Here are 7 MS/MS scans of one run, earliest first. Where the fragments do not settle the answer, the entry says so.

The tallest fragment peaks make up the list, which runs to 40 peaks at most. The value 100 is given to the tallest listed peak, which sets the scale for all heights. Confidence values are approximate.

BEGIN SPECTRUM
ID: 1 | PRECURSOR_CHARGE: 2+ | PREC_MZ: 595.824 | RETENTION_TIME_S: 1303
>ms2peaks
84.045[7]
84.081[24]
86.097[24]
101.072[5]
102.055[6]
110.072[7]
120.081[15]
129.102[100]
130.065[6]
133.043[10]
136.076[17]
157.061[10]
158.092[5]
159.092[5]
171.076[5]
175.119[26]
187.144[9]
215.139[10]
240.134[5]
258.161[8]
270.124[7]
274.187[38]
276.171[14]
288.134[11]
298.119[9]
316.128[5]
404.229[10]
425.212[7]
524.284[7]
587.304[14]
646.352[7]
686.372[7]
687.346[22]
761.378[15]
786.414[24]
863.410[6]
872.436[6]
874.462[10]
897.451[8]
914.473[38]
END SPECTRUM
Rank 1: FKQVYVSYR via the M+1 peak (confidence 99%)
Monoisotopic mass: 1188.6291 Da; Taxon: Echinococcus multilocularis; Observed mass: 1189.633 Da (M+1 peak); Order taken from the database: F1-K2, S7-Y8
Interpreted peaks: 84.05 immonium Q-NH3, 84.08 immonium K-NH3, 101.07 immonium Q, 120.08 immonium F, 136.08 immonium Y, 158.09 y1-NH3, 175.12 y1, 258.16 b2-H2O, 276.17 b2, 404.23 b3, 425.21 y3, 524.28 y4, 687.35 y5, 786.41 y6, 897.45 y7-NH3, 914.47 y7

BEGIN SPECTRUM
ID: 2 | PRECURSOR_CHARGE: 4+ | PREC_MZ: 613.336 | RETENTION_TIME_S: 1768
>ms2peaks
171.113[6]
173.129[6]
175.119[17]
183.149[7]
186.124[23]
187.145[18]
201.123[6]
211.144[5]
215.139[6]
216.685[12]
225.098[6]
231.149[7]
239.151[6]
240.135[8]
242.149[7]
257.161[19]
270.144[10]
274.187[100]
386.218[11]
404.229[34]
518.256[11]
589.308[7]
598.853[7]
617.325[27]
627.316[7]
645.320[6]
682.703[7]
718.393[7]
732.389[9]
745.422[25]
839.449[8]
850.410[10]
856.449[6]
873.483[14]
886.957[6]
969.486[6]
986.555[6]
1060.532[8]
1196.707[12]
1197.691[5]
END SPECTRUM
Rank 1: AGKFPTAVSHQEPLLQKVEDVR via the M+1 peak (confidence 99%)
Monoisotopic mass: 2448.3125 Da; Taxon: Echinococcus multilocularis; Observed mass: 2449.315 Da (M+1 peak); Order taken from the database: A1-K3, P5-V8, S9-E12, P13-L14, E19-D20
Interpreted peaks: 171.11 int(AV), 175.12 y1, 183.15 int(PL-CO), 186.12 int(GK), 211.14 int(PL), 225.10 int(SH), 239.15 b3-H2O, 240.14 b3-NH3, 242.15 int(LQ), 257.16 b3, 270.14 int(PTA), 274.19 y2, 386.22 b4-H2O, 404.23 b4, 518.26 y4, 598.85 y10 2+, 617.33 y5, 627.32 b12 2+, 682.70 y18 3+, 718.39 y12-H2O 2+, 732.39 b14 2+, 745.42 y6, 839.45 y14 2+, 856.45 y7-NH3, 873.48 y7, 986.56 y8, 1196.71 y10

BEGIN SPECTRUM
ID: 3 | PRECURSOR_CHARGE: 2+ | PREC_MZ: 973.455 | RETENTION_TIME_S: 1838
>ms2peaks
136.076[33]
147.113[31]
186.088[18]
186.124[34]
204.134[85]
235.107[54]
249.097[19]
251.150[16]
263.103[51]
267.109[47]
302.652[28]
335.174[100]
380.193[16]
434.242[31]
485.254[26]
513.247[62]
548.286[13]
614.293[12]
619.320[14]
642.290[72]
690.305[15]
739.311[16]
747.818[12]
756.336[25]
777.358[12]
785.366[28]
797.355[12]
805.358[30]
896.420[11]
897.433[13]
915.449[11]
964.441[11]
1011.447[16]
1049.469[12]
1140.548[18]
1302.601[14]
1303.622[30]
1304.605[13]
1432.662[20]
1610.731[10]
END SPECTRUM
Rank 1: DFLHEYKDYNANVMGK via the M+2 peak (confidence 98%)
Monoisotopic mass: 1942.8883 Da; Taxon: Echinococcus multilocularis; Observed mass: 1944.895 Da (M+2 peak); Order taken from the database: D1-F2, L3-H4, Y9-N10
Interpreted peaks: 136.08 immonium Y, 147.11 y1, 186.09 int(NA), 186.12 y2-H2O, 204.13 y2, 235.11 a2, 249.10 int(HE-H2O), 251.15 int(LH), 263.10 b2, 267.11 int(HE), 335.17 y3, 380.19 int(LHE), 434.24 y4, 485.25 a4, 513.25 b4, 548.29 y5, 614.29 a5, 619.32 y6, 642.29 b5, 690.31 b11-NH3 2+, 777.36 a6, 805.36 b6, 896.42 y8, 915.45 b7-H2O, 1011.45 y9, 1302.60 y11

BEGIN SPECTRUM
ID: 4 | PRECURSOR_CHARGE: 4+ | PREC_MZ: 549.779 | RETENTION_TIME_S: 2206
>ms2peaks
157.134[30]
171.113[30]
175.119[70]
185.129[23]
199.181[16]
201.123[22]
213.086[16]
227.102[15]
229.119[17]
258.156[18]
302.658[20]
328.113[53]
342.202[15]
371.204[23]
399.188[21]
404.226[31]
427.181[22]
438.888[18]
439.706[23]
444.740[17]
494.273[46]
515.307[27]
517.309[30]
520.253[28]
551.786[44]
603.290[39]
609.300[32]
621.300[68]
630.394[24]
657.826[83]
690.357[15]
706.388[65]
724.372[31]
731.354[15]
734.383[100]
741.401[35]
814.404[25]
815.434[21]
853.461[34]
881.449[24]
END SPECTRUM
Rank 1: RSFETLFPDDVFPEPSRR via the M+1 peak (confidence 99%)
Monoisotopic mass: 2194.0807 Da; Taxon: Echinococcus multilocularis; Observed mass: 2195.087 Da (M+1 peak); Order taken from the database: R1-E4, P13-E14, P15-R17
Interpreted peaks: 175.12 y1, 213.09 int(PD), 227.10 int(PE), 258.16 y4 2+, 328.11 int(PDD), 371.20 y6 2+, 427.18 int(PDDV), 438.89 y11 3+, 444.74 y7 2+, 494.27 y8 2+, 515.31 y4, 520.25 b4, 551.79 y9 2+, 603.29 b5-H2O, 609.30 y10 2+, 621.30 b5, 657.83 y11 2+, 706.39 a6, 724.37 y6-NH3, 731.35 y12 2+, 734.38 b6, 741.40 y6, 853.46 a7, 881.45 b7

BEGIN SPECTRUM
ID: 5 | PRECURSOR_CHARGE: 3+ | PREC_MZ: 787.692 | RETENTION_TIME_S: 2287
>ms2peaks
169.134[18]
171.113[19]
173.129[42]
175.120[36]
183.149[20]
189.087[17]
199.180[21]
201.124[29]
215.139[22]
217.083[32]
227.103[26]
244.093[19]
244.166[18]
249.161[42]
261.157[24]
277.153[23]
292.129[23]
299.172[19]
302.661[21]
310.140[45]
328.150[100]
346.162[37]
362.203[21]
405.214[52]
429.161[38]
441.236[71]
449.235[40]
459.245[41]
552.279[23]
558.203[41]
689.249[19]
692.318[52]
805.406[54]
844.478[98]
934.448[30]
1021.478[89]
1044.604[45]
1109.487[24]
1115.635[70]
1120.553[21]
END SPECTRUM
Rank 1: LYQFPTDDEMVSELNESTNK via the M+1 peak (confidence 99%)
Monoisotopic mass: 2359.0526 Da; Taxon: Echinococcus multilocularis; Observed mass: 2360.054 Da (M+1 peak); Order taken from the database: L1-Y2, P5-E9, N15-E16, N19-K20
Interpreted peaks: 249.16 a2, 261.16 y2, 277.15 b2, 362.20 y3, 405.21 b3, 429.16 int(PTDD), 449.24 y4, 552.28 b4, 558.20 int(PTDDE), 689.25 int(PTDDEM), 692.32 y6, 805.41 y7, 934.45 y8, 1021.48 y9, 1109.49 b9, 1120.55 y10

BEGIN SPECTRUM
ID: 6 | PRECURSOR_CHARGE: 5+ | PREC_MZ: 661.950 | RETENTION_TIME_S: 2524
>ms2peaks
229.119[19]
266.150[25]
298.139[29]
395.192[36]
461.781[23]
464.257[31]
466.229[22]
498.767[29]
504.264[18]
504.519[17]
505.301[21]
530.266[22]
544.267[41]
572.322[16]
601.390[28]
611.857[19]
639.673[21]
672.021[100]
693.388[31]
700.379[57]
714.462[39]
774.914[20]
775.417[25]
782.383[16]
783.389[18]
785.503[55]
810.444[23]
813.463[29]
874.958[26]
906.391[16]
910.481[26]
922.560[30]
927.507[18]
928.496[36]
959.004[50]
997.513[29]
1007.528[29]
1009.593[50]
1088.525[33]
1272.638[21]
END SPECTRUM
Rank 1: QPLHLQIDC(cam)LAPPAEAYYNVSHALAQVKR via the M+3 peak (confidence 90%)
Monoisotopic mass: 3301.7030 Da; Taxon: Echinococcus multilocularis; Observed mass: 3304.714 Da (M+3 peak); Order taken from the database: Q1-A11, N19-V20, A25-R29
Interpreted peaks: 229.12 int(ID), 266.15 int(APP), 298.14 int(PAE), 395.19 int(PPAE), 461.78 y8 2+, 464.26 b8-H2O 2+, 466.23 int(PPAEA), 505.30 y9 2+, 544.27 b9-H2O 2+, 572.32 b5-NH3, 601.39 y5, 611.86 y11 2+, 639.67 y17 3+, 672.02 y18 3+, 693.39 y12 2+, 700.38 b6-NH3, 714.46 y6, 774.91 y13 2+, 775.42 y13 2+ 13C, 785.50 y7, 810.44 y14 2+, 813.46 b7-NH3, 874.96 y15 2+, 910.48 y16 2+, 922.56 y8, 927.51 b8-H2O, 928.50 b8-NH3, 959.00 y17 2+, 1007.53 y18 2+, 1009.59 y9, 1088.53 b9-NH3, 1272.64 b11-NH3

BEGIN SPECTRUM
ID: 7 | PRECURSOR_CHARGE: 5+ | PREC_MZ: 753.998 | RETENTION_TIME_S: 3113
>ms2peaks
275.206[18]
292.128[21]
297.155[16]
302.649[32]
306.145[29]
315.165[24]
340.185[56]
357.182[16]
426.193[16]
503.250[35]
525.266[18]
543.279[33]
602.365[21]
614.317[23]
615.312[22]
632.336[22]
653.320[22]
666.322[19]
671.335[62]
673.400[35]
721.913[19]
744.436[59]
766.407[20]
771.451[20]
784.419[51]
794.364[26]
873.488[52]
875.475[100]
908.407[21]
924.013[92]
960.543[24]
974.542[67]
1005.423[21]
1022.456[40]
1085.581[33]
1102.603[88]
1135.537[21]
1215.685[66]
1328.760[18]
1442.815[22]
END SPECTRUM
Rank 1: AVGESVQIPLEYYQNNITGFVNLLQVMAANNVKK via the M+1 peak (confidence 50%) or AVGESVQIPLEYYQNN(deam)ITGFVNLLQVMAANNVKK (confidence 20%) or AVGESVQIPLEYYQN(deam)NITGFVNLLQVMAANNVKK (confidence 20%) or AVGESVQIPLEYYQ(deam)NNITGFVNLLQVMAANNVKK (confidence 5%)
Either deamidation, or the instrument picked a heavier isotope.
Taxon: Echinococcus multilocularis; Observed mass: 3764.954 Da (M+1 peak)
Interpreted peaks under the best match: 275.21 y2, 292.13 int(YQ), 297.16 int(SVQ-H2O), 306.15 int(TGF), 315.17 int(SVQ), 340.19 int(PLE), 426.19 b5-H2O, 503.25 int(PLEY), 525.27 b6-H2O, 543.28 b6, 602.37 y5, 653.32 b7-H2O, 671.34 b7, 673.40 y6, 721.91 y13 2+, 744.44 y7, 766.41 b8-H2O, 771.45 y14 2+, 784.42 b8, 873.49 y16 2+, 875.48 y8, 924.01 y17 2+, 974.54 y9, 1085.58 y10-NH3, 1102.60 y10, 1215.69 y11, 1328.76 y12, 1442.82 y13

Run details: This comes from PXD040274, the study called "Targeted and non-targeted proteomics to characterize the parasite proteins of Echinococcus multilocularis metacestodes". Material from Echinococcus multilocularis was analysed. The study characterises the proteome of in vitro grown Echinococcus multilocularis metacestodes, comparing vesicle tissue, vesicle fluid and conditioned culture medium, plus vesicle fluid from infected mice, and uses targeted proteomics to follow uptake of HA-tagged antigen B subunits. Sample conditions: material: metacestode vesicle tissue; method: nanoLC C18, Q Exactive, data-dependent label-free. Digestion protease: trypsin. Tandem mass spectra were obtained by HCD.